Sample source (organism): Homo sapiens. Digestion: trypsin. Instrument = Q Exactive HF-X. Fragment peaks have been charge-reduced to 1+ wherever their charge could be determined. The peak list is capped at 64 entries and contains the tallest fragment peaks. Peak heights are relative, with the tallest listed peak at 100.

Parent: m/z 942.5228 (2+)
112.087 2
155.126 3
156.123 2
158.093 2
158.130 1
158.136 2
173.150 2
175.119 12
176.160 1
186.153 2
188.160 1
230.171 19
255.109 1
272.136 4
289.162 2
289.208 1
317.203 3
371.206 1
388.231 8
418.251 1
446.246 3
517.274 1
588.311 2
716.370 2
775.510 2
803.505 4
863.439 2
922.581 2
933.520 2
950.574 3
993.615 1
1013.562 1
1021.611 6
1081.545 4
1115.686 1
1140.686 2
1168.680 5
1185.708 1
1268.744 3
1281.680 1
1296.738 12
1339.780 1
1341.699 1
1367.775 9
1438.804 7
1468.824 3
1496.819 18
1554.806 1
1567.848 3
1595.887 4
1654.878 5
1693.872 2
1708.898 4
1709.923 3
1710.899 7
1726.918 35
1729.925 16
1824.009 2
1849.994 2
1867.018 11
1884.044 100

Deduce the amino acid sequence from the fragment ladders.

Precursor m/z 942.5228, charge 2+, neutral mass 1883.031 Da.

Starting from water plus a proton (19.018), the y series reads from the C-terminus:
y1 175.119: +156.101 = R
y2 289.162: +114.043 = N
y3 388.231: +99.069 = V
y4 517.274: +129.043 = E
y5 588.311: +71.037 = A
y6 716.370: +128.059 = Q
y7 863.439: +147.069 = F
y9 1081.545: +218.106 = maybe A + F; order not shown
y10 1438.804: +357.259 = K(+229.16)
y11 1567.848: +129.044 = E
End of the y ladder to MH+: 316.19 = S with the terminal +229.16

b ions in order from the N-terminus, measured from a proton (1.007):
b1 317.203: +316.196 = S with the terminal +229.16
b2 446.246: +129.043 = E
b3 803.505: +357.259 = K(+229.16)
b4 950.574: +147.069 = F
b5 1021.611: +71.037 = A
b6 1168.680: +147.069 = F
b7 1296.738: +128.058 = Q
b8 1367.775: +71.037 = A
b9 1496.819: +129.044 = E
b10 1595.887: +99.068 = V
b11 1709.923: +114.036 = N
Subtract the last b ion from the whole peptide (MH+, less water): 156.10 = R

Peptide: (+229.16)-SEK(+229.16)FAFQAEVNR | calculated mass: 1883.031 Da.

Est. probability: 0.99
Peak annotations: 175.12 (y1), 289.16 (y2), 388.23 (y3), 517.27 (y4), 588.31 (y5), 716.37 (y6), 863.44 (y7), 1081.55 (y9), 1438.80 (y10), 1567.85 (y11), 317.20 (b1), 446.25 (b2), 803.51 (b3), 950.57 (b4), 1021.61 (b5), 1168.68 (b6), 1296.74 (b7), 1367.78 (b8), 1496.82 (b9), 1595.89 (b10), 1709.92 (b11), 158.09 (y1-17), 272.14 (y2-17), 371.21 (y3-17), 289.21 (a1), 418.25 (a2), 775.51 (a3), 922.58 (a4), 993.62 (a5), 1140.69 (a6), 1268.74 (a7), 1339.78 (a8), 1468.82 (a9), 933.52 (precursor-18^2), 1884.04 (precursor), 112.09 (immonium R-17), 230.17 (whole tag)